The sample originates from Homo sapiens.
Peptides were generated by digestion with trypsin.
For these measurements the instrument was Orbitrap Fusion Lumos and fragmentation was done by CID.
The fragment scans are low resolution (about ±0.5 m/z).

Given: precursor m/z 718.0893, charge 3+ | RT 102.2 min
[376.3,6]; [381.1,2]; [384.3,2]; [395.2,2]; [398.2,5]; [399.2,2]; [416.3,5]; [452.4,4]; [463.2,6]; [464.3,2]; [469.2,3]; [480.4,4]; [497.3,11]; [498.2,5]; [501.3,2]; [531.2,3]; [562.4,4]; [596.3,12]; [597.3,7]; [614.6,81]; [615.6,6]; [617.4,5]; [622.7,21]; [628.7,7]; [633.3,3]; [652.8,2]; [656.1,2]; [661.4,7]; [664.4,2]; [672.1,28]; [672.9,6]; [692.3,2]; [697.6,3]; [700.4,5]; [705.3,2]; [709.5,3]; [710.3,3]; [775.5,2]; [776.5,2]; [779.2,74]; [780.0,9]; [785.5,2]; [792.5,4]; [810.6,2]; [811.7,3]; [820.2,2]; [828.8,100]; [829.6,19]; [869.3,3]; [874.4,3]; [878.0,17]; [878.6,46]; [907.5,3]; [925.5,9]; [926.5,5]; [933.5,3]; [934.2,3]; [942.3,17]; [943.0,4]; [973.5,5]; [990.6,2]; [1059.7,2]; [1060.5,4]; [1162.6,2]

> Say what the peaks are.
416.3: y3 +QIR
531.2: y4 +D
614.6: y8²⁺
672.1: y9²⁺ +D
779.2: y11²⁺ +IT
828.8: y12²⁺ +V
878.0: y13²⁺ +V
942.3: y14²⁺ +Q
497.3: b5
596.3: b6 +V
709.5: b7 +I
810.6: b8 +T
925.5: b9 +D
811.7: b13²⁺
926.5: b9 isotope

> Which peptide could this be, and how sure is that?
LGVQVVITDPEK[TMT6plex]LDQIR
How sure: 99%
Also possible: none

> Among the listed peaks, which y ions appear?
y3, y4, y8, y9, y11, y12, y13 and y14.